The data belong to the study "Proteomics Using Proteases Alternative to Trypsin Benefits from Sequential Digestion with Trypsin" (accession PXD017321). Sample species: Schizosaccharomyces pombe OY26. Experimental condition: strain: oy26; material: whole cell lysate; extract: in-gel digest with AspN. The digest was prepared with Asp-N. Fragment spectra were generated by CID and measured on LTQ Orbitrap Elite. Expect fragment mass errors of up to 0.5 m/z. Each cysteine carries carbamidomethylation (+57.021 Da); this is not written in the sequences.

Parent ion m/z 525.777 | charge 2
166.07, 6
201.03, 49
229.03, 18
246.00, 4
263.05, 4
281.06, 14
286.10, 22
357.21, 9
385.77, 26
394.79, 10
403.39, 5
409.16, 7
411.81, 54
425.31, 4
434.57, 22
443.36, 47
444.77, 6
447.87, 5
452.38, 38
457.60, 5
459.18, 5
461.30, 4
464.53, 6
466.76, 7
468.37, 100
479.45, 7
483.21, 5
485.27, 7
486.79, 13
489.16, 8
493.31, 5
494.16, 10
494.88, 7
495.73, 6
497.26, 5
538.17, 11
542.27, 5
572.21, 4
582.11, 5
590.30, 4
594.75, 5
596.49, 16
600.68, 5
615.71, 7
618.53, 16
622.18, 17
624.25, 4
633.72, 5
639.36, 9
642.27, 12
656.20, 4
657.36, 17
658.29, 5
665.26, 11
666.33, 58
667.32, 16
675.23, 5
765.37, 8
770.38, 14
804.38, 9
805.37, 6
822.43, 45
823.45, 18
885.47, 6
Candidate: DLGVKEKDF [99%]
Modifications: none
Elemental formula: C47H75N11O16
Monoisotopic mass: 1049.5393 Da
Matched intensity: 63%
Backbone bonds with an ion: 8 of 8
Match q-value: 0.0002
Source protein: Alcohol dehydrogenase 4 (adh4, Q09669)
Residues: 381-389
Neutral mass: 1049.539 Da
Order not shown by the fragments: none
Peak labels: 166.07 is y1; 201.03 is a2; 229.03 is b2; 263.05 is y2-H2O; 281.06 is y2; 286.10 is b3; 357.21 is a4; 385.77 is b7++; 409.16 is y3; 411.81 is y7++; 443.36 is b8++; 468.37 is y8++; 485.27 is a5; 538.17 is y4; 624.25 is b6-H2O; 642.27 is b6; 666.33 is y5; 667.32 is y5 M+1; 765.37 is y6; 770.38 is b7; 804.38 is y7-H2O; 822.43 is y7; 823.45 is y7 M+1; 885.47 is b8